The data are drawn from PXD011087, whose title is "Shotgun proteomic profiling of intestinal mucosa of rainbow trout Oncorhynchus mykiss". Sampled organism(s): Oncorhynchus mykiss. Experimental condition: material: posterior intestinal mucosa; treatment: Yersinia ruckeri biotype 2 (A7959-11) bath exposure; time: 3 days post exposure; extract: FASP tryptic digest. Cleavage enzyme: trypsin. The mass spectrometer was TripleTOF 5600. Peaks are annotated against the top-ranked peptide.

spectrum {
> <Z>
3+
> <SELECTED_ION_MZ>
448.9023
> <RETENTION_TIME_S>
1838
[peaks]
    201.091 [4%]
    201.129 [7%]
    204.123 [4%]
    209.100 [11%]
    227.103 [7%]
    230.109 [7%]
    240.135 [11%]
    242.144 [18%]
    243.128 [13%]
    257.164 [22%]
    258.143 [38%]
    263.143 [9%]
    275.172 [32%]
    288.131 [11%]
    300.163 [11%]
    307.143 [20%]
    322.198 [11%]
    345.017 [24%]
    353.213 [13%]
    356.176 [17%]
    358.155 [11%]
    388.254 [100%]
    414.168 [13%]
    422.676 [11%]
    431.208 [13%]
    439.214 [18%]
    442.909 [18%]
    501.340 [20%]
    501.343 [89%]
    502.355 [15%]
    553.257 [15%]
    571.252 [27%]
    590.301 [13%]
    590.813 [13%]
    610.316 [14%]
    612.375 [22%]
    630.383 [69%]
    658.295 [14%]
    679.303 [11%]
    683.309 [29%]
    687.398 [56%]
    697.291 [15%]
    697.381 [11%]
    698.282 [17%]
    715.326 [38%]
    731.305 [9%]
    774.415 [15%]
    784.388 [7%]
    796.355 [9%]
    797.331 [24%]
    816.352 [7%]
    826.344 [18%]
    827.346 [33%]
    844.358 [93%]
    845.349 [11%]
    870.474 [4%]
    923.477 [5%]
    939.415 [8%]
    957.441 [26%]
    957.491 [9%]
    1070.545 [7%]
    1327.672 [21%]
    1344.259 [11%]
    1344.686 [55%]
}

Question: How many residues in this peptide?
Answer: Its length is 12 residues.

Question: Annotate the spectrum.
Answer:
| m/z | ion |
|---|---|
| 275.172 | y2 +QK |
| 388.254 | y3 +L |
| 501.340 | y4 +L |
| 630.383 | y5 +E |
| 687.398 | y6 +G |
| 356.176 | b3 +FAH |
| 571.252 | b5 +TN |
| 658.295 | b6 +S |
| 715.326 | b7 +G |
| 358.155 | b7++ |
| 844.358 | b8 +E |
| 422.676 | b8++ |
| 957.441 | b9 +L |
| 1070.545 | b10 +L |
| 258.143 | y2-NH3 |
| 612.375 | y5-H2O |
| 870.474 | y8-H2O |
| 590.301 | y11-H2O++ |
| 590.813 | y11-NH3++ |
| 439.214 | b4-H2O |
| 553.257 | b5-H2O |
| 698.282 | b7-NH3 |
| 826.344 | b8-H2O |
| 827.346 | b8-NH3 |
| 414.168 | b8-NH3++ |
| 939.415 | b9-H2O |
| 1344.686 | prec |

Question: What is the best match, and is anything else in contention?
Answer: FAHTNSGELLQK, 99%